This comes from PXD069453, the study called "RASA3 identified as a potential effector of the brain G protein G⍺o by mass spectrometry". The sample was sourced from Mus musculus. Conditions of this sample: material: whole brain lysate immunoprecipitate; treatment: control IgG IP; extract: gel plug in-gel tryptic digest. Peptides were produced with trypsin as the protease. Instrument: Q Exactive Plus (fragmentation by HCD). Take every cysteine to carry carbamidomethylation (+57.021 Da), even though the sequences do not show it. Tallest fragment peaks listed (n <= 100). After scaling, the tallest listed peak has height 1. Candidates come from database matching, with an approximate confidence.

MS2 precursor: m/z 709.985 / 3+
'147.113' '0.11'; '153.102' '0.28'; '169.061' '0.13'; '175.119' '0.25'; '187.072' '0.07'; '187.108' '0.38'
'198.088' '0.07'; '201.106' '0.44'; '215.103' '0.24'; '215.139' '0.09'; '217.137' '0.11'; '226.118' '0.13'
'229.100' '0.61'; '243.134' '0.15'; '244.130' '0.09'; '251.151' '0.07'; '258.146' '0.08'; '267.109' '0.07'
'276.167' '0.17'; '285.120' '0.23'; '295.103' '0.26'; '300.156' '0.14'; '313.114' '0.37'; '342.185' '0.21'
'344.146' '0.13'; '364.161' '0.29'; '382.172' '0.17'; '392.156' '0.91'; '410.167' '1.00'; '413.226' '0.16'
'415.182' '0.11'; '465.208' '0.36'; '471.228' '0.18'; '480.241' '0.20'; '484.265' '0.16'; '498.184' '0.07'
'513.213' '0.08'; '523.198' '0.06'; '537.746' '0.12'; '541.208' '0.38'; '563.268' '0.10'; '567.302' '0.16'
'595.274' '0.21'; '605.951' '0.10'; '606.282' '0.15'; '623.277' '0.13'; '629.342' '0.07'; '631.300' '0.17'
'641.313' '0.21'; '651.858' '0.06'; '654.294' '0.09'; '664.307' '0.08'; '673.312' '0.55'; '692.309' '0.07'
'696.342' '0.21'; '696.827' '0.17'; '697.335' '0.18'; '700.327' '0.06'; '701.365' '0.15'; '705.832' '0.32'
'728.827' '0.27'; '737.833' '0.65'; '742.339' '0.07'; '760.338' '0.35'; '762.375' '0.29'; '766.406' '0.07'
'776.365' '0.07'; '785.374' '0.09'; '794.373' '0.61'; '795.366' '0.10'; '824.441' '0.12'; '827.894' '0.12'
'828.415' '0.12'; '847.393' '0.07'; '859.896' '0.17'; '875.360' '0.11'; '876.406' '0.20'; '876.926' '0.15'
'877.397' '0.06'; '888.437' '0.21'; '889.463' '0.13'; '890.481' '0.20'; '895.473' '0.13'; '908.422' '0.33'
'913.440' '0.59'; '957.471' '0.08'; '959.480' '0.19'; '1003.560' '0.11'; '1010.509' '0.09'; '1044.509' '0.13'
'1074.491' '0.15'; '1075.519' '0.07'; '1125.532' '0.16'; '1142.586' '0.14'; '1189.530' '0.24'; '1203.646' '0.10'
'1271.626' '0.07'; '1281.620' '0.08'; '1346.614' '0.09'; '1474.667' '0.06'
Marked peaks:
* 175.119 = y1 +R
* 276.167 = y2 +T
* 413.226 = y3 +H
* 484.265 = y4 +A
* 631.300 = y5 +M[Oxidation]
* 760.338 = y6 +E
* 888.437 = y7 +K
* 959.480 = y8 +A
* 480.241 = y8^2
* 1074.491 = y9 +D
* 1189.530 = y10 +D
* 595.274 = y10^2
* 673.312 = y12^2 +GV
* 1474.667 = y13 +E
* 737.833 = y13^2
* 794.373 = y14^2 +I
* 859.896 = y15^2 +M
* 908.422 = y16^2 +P
* 169.061 = b2 +[Gln->pyro-Glu]-QG
* 313.114 = b4 +GS
* 410.167 = b5 +P
* 541.208 = b6 +M
* 654.294 = b7 +I
* 567.302 = y5-CH4SO
* 696.342 = y6-CH4SO
* 824.441 = y7-CH4SO
* 895.473 = y8-CH4SO
* 1125.532 = y10-CH4SO
* 563.268 = y10-CH4SO^2
* 1281.620 = y12-CH4SO
* 641.313 = y12-CH4SO^2
* 664.307 = y12-H2O^2
* 705.832 = y13-CH4SO^2
* 728.827 = y13-H2O^2
* 762.375 = y14-CH4SO^2
* 785.374 = y14-H2O^2
* 827.894 = y15-CH4SO^2
* 295.103 = b4-H2O
* 392.156 = b5-H2O
* 523.198 = b6-H2O
* 198.088 = a3
* 285.120 = a4
* 382.172 = a5
* 513.213 = a6
* 187.072 = int(EG)
* 187.108 = int(VD-CO)
* 201.106 = int(PM-CO)
* 215.103 = int(VD)
* 215.139 = int(IE-CO)
* 229.100 = int(PM)
* 243.134 = int(IE)
* 258.146 = int(KE)
* 300.156 = int(IEG)
* 342.185 = int(PMI)
* 471.228 = int(PMIE)
Proposed sequence: [Gln->pyro-Glu]-QGGSPMIEGVDDAKEM[Oxidation]AHTR [0.99]
Modifications: cyclisation to pyroglutamate on the N-terminus and oxidation on M16; Chemical formula: C86H138N26O33S2; Monoisotopic mass: 2126.9361 Da; Bonds covered: 16 of 19; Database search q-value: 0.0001; From protein: Unconventional myosin-Va (Myo5a, Q99104); Species: Mus musculus; Precursor neutral mass: 2126.933 Da; Stretches of unproven order: Q1-G2, G3-S4, G9-V10